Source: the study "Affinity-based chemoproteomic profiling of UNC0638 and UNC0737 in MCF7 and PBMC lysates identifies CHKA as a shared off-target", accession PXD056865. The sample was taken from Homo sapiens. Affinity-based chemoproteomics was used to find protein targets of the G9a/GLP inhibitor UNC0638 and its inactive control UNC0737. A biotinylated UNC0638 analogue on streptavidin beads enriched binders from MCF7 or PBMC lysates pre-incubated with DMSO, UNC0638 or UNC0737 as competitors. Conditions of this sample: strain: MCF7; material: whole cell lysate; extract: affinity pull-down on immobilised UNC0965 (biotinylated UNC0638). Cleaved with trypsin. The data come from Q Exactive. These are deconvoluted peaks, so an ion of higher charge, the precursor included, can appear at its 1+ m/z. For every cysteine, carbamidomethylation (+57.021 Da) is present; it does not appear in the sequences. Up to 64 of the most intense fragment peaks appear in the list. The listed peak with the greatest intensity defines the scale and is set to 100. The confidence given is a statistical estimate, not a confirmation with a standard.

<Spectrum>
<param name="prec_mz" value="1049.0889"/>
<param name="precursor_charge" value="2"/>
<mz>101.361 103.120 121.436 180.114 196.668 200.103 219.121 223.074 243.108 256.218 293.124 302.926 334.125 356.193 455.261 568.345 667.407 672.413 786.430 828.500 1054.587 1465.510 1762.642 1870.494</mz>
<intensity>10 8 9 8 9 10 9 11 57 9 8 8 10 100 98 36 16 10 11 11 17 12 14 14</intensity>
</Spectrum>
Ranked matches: {"(+43.01)-AQLVLVGATFPEGVGQLLNK": 0.40}
Measured neutral mass: 2096.163 Da
Peak assignments: 828.500 y8, 1054.587 y10 +PE, 243.108 b2 +(+43.01)-AQ, 356.193 b3 +L, 455.261 b4 +V, 568.345 b5 +L, 667.407 b6 +V